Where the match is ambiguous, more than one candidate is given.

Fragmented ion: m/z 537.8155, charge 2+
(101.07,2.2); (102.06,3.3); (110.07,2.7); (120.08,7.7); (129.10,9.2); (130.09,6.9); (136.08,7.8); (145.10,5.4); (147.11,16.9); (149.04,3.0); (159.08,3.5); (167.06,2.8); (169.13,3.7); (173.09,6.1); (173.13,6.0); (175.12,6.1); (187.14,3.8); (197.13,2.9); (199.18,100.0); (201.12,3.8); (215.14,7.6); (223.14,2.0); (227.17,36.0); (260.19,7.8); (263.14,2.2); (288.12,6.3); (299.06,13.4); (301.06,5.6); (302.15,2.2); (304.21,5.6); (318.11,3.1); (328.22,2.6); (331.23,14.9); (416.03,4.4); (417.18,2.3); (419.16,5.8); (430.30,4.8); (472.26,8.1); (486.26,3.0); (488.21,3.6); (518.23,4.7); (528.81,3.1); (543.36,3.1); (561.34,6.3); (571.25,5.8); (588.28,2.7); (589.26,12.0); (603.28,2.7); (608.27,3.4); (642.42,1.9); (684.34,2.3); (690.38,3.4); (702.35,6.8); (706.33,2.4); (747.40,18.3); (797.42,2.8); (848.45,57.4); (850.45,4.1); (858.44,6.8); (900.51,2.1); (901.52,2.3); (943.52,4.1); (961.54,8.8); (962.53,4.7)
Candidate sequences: {"ILTGEMVAIK": "99%"}
Calculated monoisotopic mass: 1073.6155 Da
Mass error: +0.9 ppm
Share of listed intensity explained: 68%
Backbone bonds with an ion: 9 of 9
Protein: Maternal embryonic leucine zipper kinase (MELK, Q14680)
Protein positions: 31-40
Taxon: Homo sapiens
Specificity: one end was not made by the enzyme
Fragment ions: 102.06: E immonium, 129.10: y1-H2O, 130.09: y1-NH3, 147.11: y1, 159.08: internal TG, 187.14: internal LT-CO, 197.13: internal LT-H2O, 199.18: a2, 215.14: internal LT, 227.17: b2, 260.19: y2, 288.12: internal TGE, 302.15: internal MVA, 318.11: internal GEM, 328.22: b3, 331.23: y3, 417.18: internal GEMV, 419.16: internal TGEM, 430.30: y4, 472.26: y9-H2O 2+, 528.81: precursor-H2O 2+, 561.34: y5, 690.38: y6, 747.40: y7, 797.42: b8-H2O, 848.45: y8, 943.52: y9-H2O, 961.54: y9

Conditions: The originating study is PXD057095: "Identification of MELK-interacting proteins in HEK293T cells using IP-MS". The sample derives from Homo sapiens. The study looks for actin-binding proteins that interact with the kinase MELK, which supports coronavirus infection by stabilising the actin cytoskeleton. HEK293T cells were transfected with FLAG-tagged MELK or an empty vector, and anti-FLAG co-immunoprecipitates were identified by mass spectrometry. Experimental condition: strain: HEK293T; material: cell lysate; extract: anti-FLAG immunoprecipitate, 3×FLAG peptide eluate; time: 48 h after transfection. The protease here was trypsin. For these measurements the instrument was Q Exactive HF and fragmentation was done by HCD.